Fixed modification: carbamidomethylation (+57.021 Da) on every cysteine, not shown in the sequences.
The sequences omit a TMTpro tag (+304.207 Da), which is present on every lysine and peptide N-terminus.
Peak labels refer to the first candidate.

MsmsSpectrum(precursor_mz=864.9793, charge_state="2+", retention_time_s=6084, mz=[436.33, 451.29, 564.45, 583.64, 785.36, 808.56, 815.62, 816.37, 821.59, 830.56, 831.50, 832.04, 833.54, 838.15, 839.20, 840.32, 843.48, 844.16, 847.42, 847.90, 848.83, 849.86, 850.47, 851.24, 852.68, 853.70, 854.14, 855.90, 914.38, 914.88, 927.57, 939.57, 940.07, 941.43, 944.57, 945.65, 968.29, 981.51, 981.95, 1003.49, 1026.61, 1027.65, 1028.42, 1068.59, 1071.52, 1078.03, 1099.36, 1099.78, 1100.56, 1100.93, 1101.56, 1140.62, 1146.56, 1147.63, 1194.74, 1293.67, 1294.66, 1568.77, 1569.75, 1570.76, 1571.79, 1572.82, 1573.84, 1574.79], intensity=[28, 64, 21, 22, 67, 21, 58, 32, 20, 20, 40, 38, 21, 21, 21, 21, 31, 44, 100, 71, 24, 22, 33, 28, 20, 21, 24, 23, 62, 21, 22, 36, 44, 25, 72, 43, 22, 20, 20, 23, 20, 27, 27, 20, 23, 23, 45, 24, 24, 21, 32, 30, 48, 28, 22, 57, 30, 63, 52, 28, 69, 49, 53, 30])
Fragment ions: 815.62 is y7+, 944.57 is y8+ +E, 1146.56 is y10+ +SD, 1293.67 is y11+ +F, 436.33 is b1+ +M, 785.36 is b4+ +FSD, 914.38 is b5+ +E, 1140.62 is b7+ +IL, 927.57 is y8-NH3+, 855.90 is parent-H2O++, 945.65 is y8+ isotope, 1147.63 is y10+ isotope, 1294.66 is y11+ isotope
First choice: MFSDEILLSLTR
Confidence in the match: almost certain, 99%
PTMs: only the fixed ones
Calculated monoisotopic mass: 1727.9452 Da
Mass error: -0.7 ppm
From protein: Protein O-glucosyltransferase 3 (POGLUT3, Q7Z4H8)
Location: 216-227
Species: Homo sapiens

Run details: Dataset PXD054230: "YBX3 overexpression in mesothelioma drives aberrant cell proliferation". Origin (species): Homo sapiens. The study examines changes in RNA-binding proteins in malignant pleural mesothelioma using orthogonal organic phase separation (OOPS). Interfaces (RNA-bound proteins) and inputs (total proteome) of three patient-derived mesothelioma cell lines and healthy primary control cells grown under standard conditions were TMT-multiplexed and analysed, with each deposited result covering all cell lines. Conditions of this sample: material: cultured cells; mixed conditions: mesothelioma patient-derived cell lines 7T, 8T, 13T and healthy primary control cells. Digestion: trypsin. Fragmentation was carried out by CID, with Orbitrap Fusion Lumos as the instrument. MS2 resolution: low (0.5 m/z tolerance).